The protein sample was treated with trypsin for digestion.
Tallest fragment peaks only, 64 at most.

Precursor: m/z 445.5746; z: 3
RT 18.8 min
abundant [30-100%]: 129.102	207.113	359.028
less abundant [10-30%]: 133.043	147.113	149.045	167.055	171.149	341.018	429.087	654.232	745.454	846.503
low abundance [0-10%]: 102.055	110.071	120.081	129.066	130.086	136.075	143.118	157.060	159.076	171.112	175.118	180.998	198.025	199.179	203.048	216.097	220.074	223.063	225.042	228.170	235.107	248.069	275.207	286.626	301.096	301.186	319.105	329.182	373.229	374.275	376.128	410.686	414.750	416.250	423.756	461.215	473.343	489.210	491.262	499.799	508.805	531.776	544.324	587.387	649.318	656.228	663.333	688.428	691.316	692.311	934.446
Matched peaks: y1 = 147.113; y2 = 275.207; y3 = 374.275; y4 = 473.343; y5 = 587.387; y6 = 688.428; y7 = 745.454; y7(2+) = 373.229; y8 = 846.503; y8(2+) = 423.756; y10(2+) = 508.805; y11(2+) = 544.324; b2 = 248.069; b3 = 319.105; b4 = 376.128; b5 = 489.210; y1-18 = 129.102; y1-17 = 130.086; y8-18(2+) = 414.750; y10-18(2+) = 499.799; b3-18 = 301.096; a1 = 133.043; a2 = 220.074; a5 = 461.215; internal SAG = 216.097; internal SAGI = 329.182
Suggested sequence: C[+57.0215]SAGITGTNVVKK, probability 0.99
Modifications: carbamidomethylation on C1 | Formula: C55H99N17O19S | Precursor mass error: -0.3 ppm | Matched intensity: 35% | Source protein: Calcium-activated chloride channel regulator 1 (CLCA1, A8K7I4) | Protein's organism: Homo sapiens | Neutral mass: 1333.702 Da | Stretches of unproven order: C1-S2